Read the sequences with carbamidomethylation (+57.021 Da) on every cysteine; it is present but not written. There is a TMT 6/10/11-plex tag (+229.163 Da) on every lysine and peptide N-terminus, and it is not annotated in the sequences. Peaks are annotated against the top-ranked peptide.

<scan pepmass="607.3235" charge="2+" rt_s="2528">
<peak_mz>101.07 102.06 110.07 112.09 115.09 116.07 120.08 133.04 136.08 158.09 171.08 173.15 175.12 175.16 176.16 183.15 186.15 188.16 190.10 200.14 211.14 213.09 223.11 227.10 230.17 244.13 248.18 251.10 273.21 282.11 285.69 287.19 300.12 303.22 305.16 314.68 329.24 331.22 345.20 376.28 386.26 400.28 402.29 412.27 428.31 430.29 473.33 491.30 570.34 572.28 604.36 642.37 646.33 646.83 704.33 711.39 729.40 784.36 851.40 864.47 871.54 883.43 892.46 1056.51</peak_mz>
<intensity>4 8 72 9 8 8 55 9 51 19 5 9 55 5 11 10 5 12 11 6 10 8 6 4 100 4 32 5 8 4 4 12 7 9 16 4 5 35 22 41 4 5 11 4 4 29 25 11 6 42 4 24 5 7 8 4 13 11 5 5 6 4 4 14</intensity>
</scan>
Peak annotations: 175.12: y1 +R; 572.28: y4 +SYF; 784.36: y6 +PD; 883.43: y7 +V; 331.22: b1 +T; 430.29: b2 +V; 642.37: b4 +PD; 729.40: b5 +S; 892.46: b6 +Y; 158.09: y1-NH3; 305.16: y2-NH3; 412.27: b2-H2O; 711.39: b5-H2O; 303.22: a1; 402.29: a2; 864.47: a6; 282.11: PDS-H2O internal; 300.12: PDS internal; 112.09: immonium R-NH3; 120.08: immonium F; 136.08: immonium Y; 230.17: whole tag
Sequence: TVPDSYFR - 99%
Mods: only the fixed ones; Calculated mass: 1212.6342 Da; Explained intensity: 53%; Cleavages seen: 6 of 7; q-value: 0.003; Source protein: Fibromodulin (FMOD, Q06828); Residues: 258-265; Precursor neutral mass: 1212.632 Da; Specificity: one end was not made by the enzyme; Residues whose order the peaks leave open: P3-D4

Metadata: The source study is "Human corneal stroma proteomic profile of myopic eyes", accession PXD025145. Species sampled: Homo sapiens. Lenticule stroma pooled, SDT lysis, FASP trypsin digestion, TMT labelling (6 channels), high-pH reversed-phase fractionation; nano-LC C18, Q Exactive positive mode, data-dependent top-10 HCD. Digested with trypsin. Acquisition: HCD on Q Exactive.